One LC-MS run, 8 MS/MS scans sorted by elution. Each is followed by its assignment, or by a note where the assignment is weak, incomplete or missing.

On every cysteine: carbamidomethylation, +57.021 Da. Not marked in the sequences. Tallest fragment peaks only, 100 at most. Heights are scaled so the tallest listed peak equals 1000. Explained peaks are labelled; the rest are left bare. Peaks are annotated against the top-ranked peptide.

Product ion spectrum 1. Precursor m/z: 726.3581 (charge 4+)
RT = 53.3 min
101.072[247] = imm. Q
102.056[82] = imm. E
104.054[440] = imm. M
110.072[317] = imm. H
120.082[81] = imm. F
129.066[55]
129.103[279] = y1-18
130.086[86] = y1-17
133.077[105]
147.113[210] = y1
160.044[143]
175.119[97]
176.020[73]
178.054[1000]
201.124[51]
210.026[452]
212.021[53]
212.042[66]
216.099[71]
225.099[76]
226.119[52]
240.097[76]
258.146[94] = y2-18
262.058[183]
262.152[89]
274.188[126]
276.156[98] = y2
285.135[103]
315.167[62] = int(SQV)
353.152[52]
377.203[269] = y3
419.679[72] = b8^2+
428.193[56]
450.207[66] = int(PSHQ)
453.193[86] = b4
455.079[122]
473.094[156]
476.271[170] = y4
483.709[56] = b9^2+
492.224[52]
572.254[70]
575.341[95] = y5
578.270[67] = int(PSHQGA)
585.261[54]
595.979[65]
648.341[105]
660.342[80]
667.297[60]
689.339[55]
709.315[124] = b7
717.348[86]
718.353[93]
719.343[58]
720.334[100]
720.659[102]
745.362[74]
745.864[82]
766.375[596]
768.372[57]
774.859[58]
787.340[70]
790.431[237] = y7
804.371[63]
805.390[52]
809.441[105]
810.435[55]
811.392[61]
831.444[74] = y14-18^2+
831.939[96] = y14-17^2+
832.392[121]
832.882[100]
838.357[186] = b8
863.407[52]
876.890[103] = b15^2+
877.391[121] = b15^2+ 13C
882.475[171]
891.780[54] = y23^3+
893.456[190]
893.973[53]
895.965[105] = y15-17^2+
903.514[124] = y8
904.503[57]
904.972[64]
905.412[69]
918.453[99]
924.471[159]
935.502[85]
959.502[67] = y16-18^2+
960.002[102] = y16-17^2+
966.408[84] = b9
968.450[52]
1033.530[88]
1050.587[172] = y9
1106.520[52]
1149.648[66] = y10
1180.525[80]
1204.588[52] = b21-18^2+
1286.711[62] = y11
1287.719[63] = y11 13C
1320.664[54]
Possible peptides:
- MPSHQGAEQQQQQHHVFISQVVTEK with an M+1 precursor - 0.85
Calculated monoisotopic mass: 2900.3988 Da | Organism: Homo sapiens | Observed mass: 2901.403 Da (M+1 peak) | Residues the ladder does not order: M1-P2, S3-H4, Q5-A7, Q10-H14, S19-Q20

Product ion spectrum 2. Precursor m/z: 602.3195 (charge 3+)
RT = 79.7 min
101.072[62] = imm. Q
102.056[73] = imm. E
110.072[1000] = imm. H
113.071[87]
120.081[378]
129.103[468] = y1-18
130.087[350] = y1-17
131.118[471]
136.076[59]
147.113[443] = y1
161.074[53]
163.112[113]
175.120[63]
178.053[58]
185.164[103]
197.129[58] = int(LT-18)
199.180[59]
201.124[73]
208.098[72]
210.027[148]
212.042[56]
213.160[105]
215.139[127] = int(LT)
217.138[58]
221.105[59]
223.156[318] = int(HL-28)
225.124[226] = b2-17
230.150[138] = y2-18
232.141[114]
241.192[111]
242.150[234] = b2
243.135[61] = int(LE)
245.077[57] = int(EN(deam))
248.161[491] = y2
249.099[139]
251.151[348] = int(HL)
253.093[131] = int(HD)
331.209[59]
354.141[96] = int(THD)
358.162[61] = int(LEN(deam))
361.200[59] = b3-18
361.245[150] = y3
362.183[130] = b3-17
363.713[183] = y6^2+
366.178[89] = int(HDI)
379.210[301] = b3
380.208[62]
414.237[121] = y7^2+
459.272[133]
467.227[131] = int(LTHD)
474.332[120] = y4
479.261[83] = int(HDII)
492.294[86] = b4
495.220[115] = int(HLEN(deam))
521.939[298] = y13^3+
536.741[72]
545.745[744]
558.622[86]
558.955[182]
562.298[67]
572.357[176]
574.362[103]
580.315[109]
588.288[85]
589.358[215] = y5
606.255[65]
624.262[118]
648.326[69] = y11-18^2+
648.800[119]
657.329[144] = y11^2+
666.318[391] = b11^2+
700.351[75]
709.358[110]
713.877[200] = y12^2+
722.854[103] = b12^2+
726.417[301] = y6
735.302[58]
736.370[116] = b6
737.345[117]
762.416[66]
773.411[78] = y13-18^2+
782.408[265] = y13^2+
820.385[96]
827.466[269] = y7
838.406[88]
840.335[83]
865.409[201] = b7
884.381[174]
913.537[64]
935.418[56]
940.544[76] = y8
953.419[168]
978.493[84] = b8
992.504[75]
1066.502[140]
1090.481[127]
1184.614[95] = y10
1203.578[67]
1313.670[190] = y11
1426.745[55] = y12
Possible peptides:
- LQHLEN(deam)ELTHDIITK - 0.99
Calculated monoisotopic mass: 1803.9367 Da | Mass error: -0.0 ppm | Organism: Homo sapiens | Observed mass: 1803.937 Da | Residues the ladder does not order: L1-Q2

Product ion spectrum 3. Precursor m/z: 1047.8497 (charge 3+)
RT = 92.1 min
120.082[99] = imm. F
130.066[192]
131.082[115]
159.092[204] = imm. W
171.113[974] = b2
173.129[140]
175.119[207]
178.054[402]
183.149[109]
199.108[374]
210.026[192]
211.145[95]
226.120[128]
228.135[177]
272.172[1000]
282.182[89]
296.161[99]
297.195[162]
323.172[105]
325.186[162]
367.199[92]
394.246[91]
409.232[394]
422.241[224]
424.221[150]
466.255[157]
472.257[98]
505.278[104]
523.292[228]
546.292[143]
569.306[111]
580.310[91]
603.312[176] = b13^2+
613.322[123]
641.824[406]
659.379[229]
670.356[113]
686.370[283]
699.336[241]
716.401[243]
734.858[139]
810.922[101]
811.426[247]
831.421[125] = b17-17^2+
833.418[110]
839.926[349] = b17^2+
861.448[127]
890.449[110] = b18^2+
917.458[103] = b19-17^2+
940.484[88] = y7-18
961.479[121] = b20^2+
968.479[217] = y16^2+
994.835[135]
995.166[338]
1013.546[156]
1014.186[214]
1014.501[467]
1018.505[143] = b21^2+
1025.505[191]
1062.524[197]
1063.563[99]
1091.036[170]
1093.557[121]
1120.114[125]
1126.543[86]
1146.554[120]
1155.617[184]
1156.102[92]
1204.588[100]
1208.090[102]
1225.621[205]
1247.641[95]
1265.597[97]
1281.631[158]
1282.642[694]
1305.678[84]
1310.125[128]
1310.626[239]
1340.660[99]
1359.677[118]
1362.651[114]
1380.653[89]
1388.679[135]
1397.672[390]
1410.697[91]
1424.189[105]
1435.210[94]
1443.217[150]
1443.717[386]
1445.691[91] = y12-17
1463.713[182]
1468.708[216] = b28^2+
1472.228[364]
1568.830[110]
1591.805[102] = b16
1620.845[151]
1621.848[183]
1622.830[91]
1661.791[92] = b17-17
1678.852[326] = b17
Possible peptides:
- AVSRVGSHPEGGASWLSTAANFLSRSFYW with an M+1 precursor - 0.55
- AVSRVGSHPEGGASWLSTAAN(deam)FLSRSFYW - 0.05
Observed mass: 3140.527 Da (M+1 peak)

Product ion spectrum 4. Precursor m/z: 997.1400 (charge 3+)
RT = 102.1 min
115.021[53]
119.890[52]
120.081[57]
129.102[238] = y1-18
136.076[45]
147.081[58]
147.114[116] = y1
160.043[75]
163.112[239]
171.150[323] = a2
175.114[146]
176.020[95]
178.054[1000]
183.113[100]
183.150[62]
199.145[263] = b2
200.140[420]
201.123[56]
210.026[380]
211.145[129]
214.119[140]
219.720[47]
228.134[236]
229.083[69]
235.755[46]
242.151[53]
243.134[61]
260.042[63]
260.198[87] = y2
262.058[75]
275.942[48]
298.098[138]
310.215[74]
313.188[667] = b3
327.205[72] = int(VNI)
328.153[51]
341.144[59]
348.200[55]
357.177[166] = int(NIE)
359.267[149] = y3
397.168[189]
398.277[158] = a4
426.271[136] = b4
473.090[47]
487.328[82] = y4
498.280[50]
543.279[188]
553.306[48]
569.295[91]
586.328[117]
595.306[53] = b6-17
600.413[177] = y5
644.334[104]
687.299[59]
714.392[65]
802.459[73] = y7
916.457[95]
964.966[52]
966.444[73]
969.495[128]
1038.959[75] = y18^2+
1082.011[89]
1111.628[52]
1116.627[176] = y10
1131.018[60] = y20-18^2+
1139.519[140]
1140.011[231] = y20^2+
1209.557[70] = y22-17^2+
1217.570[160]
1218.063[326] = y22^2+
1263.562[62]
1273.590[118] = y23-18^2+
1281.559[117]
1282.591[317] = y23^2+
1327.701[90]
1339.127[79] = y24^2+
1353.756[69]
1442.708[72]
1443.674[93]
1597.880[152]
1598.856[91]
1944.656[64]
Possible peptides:
- VVNIEGVDSN(deam)MCCGTHVSNLSDLQVIK - 0.45
Observed mass: 2988.398 Da

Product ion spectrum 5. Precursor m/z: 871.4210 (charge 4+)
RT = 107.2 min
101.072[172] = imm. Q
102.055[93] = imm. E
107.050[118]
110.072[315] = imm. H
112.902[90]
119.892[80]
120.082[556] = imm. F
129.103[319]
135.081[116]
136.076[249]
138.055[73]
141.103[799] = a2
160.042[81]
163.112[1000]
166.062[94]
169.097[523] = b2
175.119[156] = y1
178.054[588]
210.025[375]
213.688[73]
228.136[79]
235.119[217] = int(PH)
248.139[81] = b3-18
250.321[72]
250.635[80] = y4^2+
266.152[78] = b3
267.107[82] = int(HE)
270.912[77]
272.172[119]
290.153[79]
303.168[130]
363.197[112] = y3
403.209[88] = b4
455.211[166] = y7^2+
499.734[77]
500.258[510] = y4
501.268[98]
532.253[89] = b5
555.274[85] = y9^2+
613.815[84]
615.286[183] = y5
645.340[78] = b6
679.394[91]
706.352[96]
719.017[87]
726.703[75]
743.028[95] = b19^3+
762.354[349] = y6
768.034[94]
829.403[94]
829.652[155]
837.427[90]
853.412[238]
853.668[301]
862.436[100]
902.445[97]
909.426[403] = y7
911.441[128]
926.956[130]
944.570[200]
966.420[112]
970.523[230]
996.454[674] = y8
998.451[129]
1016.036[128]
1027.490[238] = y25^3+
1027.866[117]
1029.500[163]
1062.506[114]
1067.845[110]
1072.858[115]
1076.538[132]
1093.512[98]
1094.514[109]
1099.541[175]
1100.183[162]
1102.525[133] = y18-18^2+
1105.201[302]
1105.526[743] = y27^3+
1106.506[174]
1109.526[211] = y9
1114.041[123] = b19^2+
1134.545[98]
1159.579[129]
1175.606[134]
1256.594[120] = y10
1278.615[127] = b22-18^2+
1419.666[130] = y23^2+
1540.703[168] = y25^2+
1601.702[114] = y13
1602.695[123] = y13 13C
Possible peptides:
- APPHELTEEEKQ(deam)QILHSEEFLSFFDHSTR - 0.35
- APPHELTEEEKQQILHSEEFLSFFDHSTR with an M+1 precursor - 0.30
- APPHELTEEEKQQ(deam)ILHSEEFLSFFDHSTR - 0.30
Organism: Homo sapiens | Observed mass: 3481.655 Da

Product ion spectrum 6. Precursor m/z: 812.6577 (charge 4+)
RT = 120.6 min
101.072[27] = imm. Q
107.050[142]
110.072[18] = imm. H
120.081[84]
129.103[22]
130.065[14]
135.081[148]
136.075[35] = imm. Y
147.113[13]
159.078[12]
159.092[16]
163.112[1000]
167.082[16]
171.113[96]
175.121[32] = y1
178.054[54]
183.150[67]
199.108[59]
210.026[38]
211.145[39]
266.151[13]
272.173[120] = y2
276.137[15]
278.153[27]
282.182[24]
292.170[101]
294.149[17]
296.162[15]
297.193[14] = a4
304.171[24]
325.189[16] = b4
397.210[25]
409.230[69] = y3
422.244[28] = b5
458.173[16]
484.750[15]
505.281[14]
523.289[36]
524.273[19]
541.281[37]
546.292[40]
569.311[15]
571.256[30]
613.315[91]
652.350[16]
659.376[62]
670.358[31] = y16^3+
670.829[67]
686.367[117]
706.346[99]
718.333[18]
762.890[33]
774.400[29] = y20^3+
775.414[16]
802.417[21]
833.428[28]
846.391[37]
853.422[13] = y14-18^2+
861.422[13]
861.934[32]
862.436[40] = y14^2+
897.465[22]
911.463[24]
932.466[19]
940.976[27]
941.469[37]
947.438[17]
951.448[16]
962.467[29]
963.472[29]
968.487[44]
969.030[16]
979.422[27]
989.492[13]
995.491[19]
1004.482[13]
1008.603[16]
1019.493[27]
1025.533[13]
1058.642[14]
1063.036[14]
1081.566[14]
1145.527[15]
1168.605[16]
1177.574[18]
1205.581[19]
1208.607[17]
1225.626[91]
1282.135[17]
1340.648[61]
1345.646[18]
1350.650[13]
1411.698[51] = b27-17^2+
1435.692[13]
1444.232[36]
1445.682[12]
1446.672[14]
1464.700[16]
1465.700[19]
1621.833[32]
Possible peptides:
- PGGLPGSSCNLGAAREHMQAVTRNYITHPR - 0.50
Observed mass: 3246.602 Da

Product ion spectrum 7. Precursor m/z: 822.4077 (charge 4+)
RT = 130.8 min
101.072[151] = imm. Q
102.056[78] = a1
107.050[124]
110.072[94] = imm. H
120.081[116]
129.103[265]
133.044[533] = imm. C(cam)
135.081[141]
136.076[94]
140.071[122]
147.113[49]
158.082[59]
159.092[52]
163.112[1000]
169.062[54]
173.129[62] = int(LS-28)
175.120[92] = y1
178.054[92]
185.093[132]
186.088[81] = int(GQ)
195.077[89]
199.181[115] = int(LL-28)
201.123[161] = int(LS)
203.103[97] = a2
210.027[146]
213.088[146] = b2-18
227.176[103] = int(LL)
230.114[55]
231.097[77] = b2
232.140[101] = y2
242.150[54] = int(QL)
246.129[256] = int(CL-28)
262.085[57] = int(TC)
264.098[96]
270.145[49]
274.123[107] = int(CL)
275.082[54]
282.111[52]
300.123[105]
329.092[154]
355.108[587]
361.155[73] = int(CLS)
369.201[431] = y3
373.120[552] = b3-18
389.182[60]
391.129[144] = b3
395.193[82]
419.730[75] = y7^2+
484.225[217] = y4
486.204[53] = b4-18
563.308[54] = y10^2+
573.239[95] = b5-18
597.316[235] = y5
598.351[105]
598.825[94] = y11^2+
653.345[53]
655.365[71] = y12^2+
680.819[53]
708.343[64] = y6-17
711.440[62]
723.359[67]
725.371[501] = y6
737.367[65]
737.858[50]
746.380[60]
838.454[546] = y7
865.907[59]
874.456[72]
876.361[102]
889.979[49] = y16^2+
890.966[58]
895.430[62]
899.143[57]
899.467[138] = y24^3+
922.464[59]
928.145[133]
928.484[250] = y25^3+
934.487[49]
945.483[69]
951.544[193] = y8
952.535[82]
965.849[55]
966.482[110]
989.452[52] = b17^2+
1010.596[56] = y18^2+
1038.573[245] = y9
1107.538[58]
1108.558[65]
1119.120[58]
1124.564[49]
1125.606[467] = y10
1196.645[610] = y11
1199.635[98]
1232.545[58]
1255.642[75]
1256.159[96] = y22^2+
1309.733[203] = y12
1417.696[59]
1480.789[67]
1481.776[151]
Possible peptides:
- ETCLSGQN(deam)CTDIKVEQLLASSLLQLDHGR - 0.50
- ETCLSGQNCTDIKVEQ(deam)LLASSLLQLDHGR - 0.25
- ETCLSGQ(deam)NCTDIKVEQLLASSLLQLDHGR - 0.05
Observed mass: 3285.602 Da

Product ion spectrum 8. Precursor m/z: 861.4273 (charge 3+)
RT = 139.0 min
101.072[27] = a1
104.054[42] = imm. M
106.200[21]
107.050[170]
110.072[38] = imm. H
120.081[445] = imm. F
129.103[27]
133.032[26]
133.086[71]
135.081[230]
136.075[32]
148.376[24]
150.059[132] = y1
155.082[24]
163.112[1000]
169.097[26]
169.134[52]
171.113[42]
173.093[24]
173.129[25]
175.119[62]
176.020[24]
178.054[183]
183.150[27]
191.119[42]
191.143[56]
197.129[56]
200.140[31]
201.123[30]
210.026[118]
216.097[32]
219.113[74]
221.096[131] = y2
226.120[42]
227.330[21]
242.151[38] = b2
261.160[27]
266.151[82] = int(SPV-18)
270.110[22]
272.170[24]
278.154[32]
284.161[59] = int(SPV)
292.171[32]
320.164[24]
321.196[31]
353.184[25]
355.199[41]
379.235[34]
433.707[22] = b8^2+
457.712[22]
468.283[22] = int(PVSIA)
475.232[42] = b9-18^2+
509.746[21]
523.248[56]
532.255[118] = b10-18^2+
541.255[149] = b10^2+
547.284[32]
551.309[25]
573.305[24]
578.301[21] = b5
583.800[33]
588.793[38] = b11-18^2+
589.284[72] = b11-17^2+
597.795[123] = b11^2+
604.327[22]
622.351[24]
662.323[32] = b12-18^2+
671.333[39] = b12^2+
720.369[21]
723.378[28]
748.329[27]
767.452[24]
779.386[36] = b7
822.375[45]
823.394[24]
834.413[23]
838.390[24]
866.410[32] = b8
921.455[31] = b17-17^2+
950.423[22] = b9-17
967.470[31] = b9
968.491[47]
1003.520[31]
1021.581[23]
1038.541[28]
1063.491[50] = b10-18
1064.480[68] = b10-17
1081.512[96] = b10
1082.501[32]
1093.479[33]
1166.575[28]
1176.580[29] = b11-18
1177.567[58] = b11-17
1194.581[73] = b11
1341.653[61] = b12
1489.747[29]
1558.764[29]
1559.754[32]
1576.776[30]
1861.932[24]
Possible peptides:
- QLAHQSNSTNIFFSPVSIATAFAM - 0.90
Calculated monoisotopic mass: 2581.2635 Da | Mass error: -1.3 ppm | Organism: Homo sapiens | Observed mass: 2581.260 Da | Residues the ladder does not order: Q1-L2, A3-Q5, S6-N7, F13-F22

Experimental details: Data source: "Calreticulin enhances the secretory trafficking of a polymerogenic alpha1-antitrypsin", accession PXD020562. The sample is from Homo sapiens. The sample: strain: Huh7.5; material: hepatoma cells; treatment: transfected with eYFP-ATZ; extract: GFP-Trap pull-down of eYFP-ATZ. Protein cleavage by trypsin. Fragmented by HCD.